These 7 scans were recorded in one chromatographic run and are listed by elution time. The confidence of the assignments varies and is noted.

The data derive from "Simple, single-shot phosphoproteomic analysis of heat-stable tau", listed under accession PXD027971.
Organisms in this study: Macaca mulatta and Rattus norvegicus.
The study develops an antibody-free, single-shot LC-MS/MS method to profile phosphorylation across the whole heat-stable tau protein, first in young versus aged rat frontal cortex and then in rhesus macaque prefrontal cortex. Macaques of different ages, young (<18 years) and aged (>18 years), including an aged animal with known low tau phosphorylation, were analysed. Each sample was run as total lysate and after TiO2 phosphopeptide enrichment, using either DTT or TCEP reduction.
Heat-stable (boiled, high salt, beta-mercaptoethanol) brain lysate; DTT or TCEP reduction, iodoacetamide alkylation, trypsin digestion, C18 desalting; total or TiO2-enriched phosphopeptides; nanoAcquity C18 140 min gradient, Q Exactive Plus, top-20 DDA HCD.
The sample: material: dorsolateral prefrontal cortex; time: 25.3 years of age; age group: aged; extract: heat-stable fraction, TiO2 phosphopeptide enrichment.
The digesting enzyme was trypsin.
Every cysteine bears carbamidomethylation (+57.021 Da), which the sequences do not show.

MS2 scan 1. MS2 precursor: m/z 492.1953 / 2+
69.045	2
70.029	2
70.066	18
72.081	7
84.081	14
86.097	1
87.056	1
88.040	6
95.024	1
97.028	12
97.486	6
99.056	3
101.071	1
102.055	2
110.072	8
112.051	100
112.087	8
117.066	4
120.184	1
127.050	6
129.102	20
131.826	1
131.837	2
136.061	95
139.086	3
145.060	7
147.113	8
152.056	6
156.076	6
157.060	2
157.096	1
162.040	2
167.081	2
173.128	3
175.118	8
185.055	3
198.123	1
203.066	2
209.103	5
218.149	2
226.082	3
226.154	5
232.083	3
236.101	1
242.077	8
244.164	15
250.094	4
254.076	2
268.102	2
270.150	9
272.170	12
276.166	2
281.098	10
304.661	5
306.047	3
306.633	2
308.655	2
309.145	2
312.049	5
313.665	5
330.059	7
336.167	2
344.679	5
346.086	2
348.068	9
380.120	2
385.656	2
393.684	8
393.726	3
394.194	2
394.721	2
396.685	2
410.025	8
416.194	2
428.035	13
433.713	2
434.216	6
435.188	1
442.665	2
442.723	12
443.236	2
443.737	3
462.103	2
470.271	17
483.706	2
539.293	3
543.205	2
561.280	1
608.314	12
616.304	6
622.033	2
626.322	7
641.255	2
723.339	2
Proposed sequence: GSDSS(+79.97)PTPR, fairly confident
Mods: phosphorylation on S5
Backbone bonds with an ion: 4 of 8
Peak annotations: 70.066 [imm P], 470.271 [y4], 272.170 [y2], 270.150 [y5-H3PO4++], 175.118 [y1], 242.077 [b3-H2O], 112.087 [imm R-NH3], 145.060 [b2], 626.322 [y6-H3PO4], 88.040 [imm D], 127.050 [b2-H2O], 313.665 [y6-H3PO4++], 117.066 [a2], 539.293 [y5-H3PO4]

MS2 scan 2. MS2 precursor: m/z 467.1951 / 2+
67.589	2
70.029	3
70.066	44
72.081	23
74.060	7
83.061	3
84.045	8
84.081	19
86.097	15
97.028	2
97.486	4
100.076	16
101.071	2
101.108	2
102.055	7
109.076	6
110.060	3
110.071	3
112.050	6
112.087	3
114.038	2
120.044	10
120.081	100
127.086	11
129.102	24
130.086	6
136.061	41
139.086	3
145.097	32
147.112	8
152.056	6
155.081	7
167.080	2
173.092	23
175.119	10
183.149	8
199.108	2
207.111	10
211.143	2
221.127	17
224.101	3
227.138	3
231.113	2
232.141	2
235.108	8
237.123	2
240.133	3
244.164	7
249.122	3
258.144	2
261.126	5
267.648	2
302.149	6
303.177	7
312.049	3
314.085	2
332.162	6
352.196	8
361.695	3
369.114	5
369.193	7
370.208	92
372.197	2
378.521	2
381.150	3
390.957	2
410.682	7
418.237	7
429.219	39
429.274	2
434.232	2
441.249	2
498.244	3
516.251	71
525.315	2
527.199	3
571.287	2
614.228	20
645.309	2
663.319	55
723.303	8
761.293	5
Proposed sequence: ATFSGS(+79.97)AGR, confident
Mods: phosphorylation on S6
Backbone bonds with an ion: 6 of 8
Protein match: Insulin receptor substrate 2 (IRS2, F7DE94)
Location: 600-608
Peak annotations: 120.081 [imm F], 516.251 [y6-H3PO4], 663.319 [y7-H3PO4], 429.219 [y5-H3PO4], 145.097 [a2], 173.092 [b2], 614.228 [y6], 221.127 [TF-CO internal], 175.119 [y1], 207.111 [FS-CO internal], 235.108 [FS internal], 155.081 [b2-H2O], 303.177 [y3], 74.060 [imm T], 302.149 [b3-H2O], 332.162 [y7-H3PO4++], 761.293 [y7], 249.122 [TF internal], 381.150 [y7++], 112.087 [imm R-NH3], 527.199 [y5], 372.197 [y4-H3PO4], 231.113 [TF-H2O internal], 232.141 [y2]

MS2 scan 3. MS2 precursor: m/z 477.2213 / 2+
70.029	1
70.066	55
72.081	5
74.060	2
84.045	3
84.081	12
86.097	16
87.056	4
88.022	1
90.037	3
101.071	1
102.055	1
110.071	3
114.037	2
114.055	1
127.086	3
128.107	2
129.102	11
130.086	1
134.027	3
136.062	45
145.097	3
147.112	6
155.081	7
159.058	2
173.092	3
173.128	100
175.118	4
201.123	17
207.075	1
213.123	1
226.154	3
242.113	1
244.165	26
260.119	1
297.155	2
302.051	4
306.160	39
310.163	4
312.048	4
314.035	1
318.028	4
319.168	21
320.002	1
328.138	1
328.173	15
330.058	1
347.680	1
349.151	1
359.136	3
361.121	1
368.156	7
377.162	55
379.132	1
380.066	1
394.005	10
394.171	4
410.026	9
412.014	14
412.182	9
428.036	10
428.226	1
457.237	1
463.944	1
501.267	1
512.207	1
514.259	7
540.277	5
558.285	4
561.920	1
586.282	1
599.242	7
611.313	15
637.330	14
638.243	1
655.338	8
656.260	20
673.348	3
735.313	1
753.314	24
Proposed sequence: SLPGSTS(+79.97)PK, tentative; alternatively SLPGST(+79.97)SPK, doubtful; alternatively SLPGS(+79.97)TSPK, doubtful
Protein match: Potassium voltage-gated channel subfamily B member 1 (KCNB1, F7HS63)
Location: 777-785
Peak annotations for the leading candidate: 173.128 [a2], 377.162 [y7++], 70.066 [imm P], 244.165 [y2], 753.314 [y7], 656.260 [y6], 201.123 [b2], 86.097 [imm L/I], 328.173 [y7-H3PO4++], 84.081 [imm K-NH3], 129.102 [y1-H2O], 655.338 [y7-H3PO4], 599.242 [y5], 368.156 [y7-H2O++], 155.081 [PG internal], 147.112 [y1], 558.285 [y6-H3PO4], 226.154 [y2-H2O], 127.086 [PG-CO internal], 74.060 [imm T], 501.267 [y5-H3PO4], 130.086 [y1-NH3], 242.113 [PGS internal], 735.313 [y7-H2O], 512.207 [y4], 428.226 [p-H3PO4++]

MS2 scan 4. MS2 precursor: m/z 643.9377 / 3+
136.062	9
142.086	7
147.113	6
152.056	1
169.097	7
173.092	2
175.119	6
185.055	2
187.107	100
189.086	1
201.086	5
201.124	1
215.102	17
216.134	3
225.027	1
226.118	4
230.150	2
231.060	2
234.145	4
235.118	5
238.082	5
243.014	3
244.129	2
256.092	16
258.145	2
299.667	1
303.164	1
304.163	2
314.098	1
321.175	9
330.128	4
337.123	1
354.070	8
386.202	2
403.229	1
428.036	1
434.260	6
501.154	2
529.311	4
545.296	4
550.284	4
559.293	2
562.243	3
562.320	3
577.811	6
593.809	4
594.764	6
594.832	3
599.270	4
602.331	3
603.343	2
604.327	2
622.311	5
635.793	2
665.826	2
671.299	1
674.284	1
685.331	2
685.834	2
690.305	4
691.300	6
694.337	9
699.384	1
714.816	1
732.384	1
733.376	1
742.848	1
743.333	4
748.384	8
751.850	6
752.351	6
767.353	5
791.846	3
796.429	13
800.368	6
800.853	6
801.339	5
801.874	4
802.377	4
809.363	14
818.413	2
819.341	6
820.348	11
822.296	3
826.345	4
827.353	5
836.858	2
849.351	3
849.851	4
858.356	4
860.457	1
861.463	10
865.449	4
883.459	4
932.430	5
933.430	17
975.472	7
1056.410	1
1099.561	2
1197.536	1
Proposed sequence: DVDDGSGSPHS(+79.97)PHQLSSK, tentative; alternatively DVDDGSGS(+79.97)PHSPHQLSSK, tentative
Peak annotations for the leading candidate: 187.107 [a2], 215.102 [b2], 809.363 [y16-H3PO4++], 796.429 [y7], 694.337 [y14-H3PO4++], 321.175 [y3], 752.351 [y15-H3PO4++ isotope], 434.260 [y4], 147.113 [y1], 751.850 [y15-H3PO4++], 800.853 [y15++], 235.118 [PH internal], 622.311 [y12-H3PO4++], 550.284 [y10-H3PO4++], 234.145 [y2], 330.128 [b3], 743.333 [y14++], 593.809 [y11-H3PO4++], 545.296 [y5-NH3], 858.356 [y16++], 865.449 [y8-H3PO4], 849.851 [y16-NH3++], 599.270 [y10++], 791.846 [y15-H2O++], 562.320 [y5], 849.351 [y16-H2O++], 216.134 [y2-H2O], 231.060 [DD internal], 665.826 [y13-H3PO4++], 1099.561 [y10-H3PO4], 699.384 [y6], 303.164 [y3-H2O], 671.299 [y12++], 714.816 [y13++], 1197.536 [y10], 201.124 [LS internal]

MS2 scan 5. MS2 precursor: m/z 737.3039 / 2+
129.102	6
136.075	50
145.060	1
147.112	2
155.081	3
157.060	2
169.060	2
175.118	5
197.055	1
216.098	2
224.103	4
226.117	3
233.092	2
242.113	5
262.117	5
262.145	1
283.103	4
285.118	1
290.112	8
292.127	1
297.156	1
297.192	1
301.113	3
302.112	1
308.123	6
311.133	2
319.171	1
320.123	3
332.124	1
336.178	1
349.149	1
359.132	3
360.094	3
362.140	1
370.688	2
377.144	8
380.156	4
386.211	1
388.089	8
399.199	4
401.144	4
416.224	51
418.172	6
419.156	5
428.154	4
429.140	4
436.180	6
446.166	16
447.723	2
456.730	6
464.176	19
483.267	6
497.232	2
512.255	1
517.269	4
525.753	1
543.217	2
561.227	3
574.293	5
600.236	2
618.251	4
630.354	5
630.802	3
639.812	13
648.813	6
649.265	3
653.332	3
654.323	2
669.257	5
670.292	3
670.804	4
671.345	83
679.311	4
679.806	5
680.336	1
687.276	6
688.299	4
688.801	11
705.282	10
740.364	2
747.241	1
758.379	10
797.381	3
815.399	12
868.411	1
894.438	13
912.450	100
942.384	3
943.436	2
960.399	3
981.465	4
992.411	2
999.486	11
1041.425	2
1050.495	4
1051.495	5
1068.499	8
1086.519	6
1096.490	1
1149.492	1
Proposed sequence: SGYS(+79.97)SPGSPGTPGSR, leaning; alternatively S(+79.97)GYSSPGSPGTPGSR, doubtful
Peak annotations for the leading candidate: 912.450 [y10], 671.345 [y7], 416.224 [y4], 136.075 [imm Y], 464.176 [b5-H3PO4], 894.438 [y10-H2O], 815.399 [y9], 999.486 [y11], 758.379 [y8], 705.282 [b8-H3PO4], 290.112 [b3-H2O], 377.144 [b4-H3PO4], 1068.499 [y12-H3PO4], 388.089 [GYS(+79.97) internal], 308.123 [b3], 456.730 [y10++], 242.113 [SPG internal], 574.293 [y6], 175.118 [y1], 399.199 [y4-NH3], 517.269 [y5], 224.103 [SPG-H2O internal], 981.465 [y11-H2O], 618.251 [b7-H3PO4], 653.332 [y7-H2O], 797.381 [y9-H2O], 155.081 [PG internal], 561.227 [b6-H3PO4], 960.399 [b11-H3PO4], 654.323 [y7-NH3], 497.232 [PGSPGT internal], 447.723 [y10-H2O++], 740.364 [y8-H2O], 370.688 [y8-H2O++], 145.060 [b2], 319.171 [y3], 336.178 [y7++]

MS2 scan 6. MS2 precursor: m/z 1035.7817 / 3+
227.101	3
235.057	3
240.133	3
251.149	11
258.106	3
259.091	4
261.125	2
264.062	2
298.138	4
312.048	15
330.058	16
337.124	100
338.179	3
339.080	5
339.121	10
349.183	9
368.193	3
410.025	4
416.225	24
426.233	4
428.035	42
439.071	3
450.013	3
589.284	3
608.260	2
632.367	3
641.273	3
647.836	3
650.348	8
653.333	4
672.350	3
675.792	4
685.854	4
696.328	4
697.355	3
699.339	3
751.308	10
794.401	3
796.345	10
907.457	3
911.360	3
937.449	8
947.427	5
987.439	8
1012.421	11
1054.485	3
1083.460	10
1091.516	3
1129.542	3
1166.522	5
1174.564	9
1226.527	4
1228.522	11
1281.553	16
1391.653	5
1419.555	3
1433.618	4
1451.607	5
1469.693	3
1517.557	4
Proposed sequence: QEKPAEKPAET(+79.97)PVATS(+79.97)PTATDSTSGDSSR, leaning; alternatively QEKPAEKPAETPVAT(+79.97)S(+79.97)PTATDSTSGDSSR, doubtful
Protein match: UV excision repair protein RAD23 (RAD23B, H9YX93)
Location: 145-173
Peak annotations for the leading candidate: 1281.553 [y13], 1012.421 [y10], 796.345 [y8], 1083.460 [y11], 349.183 [y3], 1451.607 [y15-H3PO4], 675.792 [y14-H3PO4++], 368.193 [b3-H2O], 794.401 [b7-NH3], 1091.516 [b10-NH3], 911.360 [y9], 258.106 [b2], 641.273 [y13++], 608.260 [y6]

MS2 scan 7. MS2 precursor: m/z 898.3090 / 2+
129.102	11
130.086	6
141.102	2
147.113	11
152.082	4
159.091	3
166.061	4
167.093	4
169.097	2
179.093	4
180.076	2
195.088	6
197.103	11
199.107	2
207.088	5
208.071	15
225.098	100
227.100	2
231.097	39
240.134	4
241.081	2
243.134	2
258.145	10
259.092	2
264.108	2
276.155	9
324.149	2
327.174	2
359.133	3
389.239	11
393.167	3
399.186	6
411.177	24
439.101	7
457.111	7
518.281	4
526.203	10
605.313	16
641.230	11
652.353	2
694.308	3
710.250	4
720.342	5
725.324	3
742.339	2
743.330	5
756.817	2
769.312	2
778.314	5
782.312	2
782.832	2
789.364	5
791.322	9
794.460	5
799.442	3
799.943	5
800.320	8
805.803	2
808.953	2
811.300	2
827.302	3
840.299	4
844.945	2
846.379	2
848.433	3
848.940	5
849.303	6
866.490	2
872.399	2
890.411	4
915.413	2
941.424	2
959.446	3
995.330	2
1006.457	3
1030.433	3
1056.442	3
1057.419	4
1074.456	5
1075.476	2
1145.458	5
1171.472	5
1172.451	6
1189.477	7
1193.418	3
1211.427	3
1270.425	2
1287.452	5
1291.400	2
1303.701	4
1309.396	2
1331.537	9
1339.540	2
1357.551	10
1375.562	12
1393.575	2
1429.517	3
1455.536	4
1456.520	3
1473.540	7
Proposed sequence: SHWDDS(+79.97)TS(+79.97)DSELEK, confident
Mods: phosphorylation on S6 and phosphorylation on S8
Backbone bonds with an ion: 10 of 13
Peak annotations: 225.098 [b2], 411.177 [b3], 605.313 [y5], 129.102 [y1-H2O], 197.103 [a2], 147.113 [y1], 389.239 [y3], 641.230 [b5], 258.145 [y2-H2O], 526.203 [b4], 276.155 [y2], 1473.540 [y12-H3PO4], 130.086 [y1-NH3], 207.088 [b2-H2O], 789.364 [y7-H3PO4], 720.342 [y6], 1287.452 [y11-H3PO4], 710.250 [b6-H3PO4], 890.411 [y8-H3PO4], 518.281 [y4], 159.091 [imm W], 393.167 [b3-H2O], 811.300 [b7-H3PO4], 1309.396 [b11-H3PO4], 805.803 [y13-H3PO4++], 243.134 [EL internal]